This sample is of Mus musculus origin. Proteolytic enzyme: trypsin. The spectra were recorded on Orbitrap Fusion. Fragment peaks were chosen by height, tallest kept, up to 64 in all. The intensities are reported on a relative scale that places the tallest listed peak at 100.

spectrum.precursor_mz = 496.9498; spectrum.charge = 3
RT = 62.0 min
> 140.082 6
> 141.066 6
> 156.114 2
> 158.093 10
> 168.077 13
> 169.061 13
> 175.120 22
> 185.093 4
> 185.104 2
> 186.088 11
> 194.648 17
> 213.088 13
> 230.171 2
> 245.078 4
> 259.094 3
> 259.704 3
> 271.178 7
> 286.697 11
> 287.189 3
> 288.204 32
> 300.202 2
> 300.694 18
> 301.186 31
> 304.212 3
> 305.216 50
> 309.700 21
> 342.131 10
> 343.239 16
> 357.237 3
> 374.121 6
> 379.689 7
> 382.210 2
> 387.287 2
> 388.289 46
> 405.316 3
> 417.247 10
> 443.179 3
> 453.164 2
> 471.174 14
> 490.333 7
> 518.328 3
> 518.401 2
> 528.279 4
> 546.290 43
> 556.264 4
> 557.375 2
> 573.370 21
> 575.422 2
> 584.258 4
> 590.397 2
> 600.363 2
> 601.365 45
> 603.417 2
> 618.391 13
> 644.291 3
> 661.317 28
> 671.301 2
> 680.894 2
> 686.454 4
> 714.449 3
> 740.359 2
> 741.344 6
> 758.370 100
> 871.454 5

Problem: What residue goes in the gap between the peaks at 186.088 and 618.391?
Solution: Spacing 432.303 -> lysine (K) with a TMTpro tag, residue mass 432.302.

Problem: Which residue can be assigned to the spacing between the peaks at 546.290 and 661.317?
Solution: gap=115.027; residue=aspartate (D); residue mass=115.027

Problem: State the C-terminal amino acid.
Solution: Arginine (R)

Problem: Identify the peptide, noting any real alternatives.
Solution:
  QGK[TMTpro]IPDEELR (high)

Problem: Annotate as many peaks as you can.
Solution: 158.09 = a2, 168.08 = b2-H2O, 169.06 = b2-NH3, 175.12 = y1, 185.09 = int. PD-CO, 186.09 = b2, 213.09 = int. PD, 245.08 = int. DE, 259.09 = int. EE, 271.18 = y2-NH3, 288.20 = y2, 300.69 = b3-H2O++, 301.19 = b3-NH3++, 305.22 = whole tag, 309.70 = b3++, 342.13 = int. PDE, 357.24 = b4-H2O++, 374.12 = int. DEE, 379.69 = y6++, 417.25 = y3, 471.17 = int. PDEE, 490.33 = int. GK[TMTpro], 528.28 = y4-H2O, 546.29 = y4, 584.26 = int. PDEEL, 590.40 = a3, 601.37 = b3-NH3, 603.42 = int. GK[TMTpro]I, 618.39 = b3, 644.29 = y5-NH3, 661.32 = y5, 680.89 = y9++, 714.45 = b4-NH3, 740.36 = y6-H2O, 741.34 = y6-NH3, 758.37 = y6, 871.45 = y7

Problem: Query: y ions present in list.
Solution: y1, y2, y3, y4, y5, y6, y7 and y9.

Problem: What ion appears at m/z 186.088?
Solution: That peak, m/z 186.088, is b2: the first 2 residues (QG), charge 1+.

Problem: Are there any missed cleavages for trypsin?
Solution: Uncut after K3; total 1.

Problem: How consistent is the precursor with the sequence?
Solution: The expected m/z is 496.9496, making the error +0.5 ppm.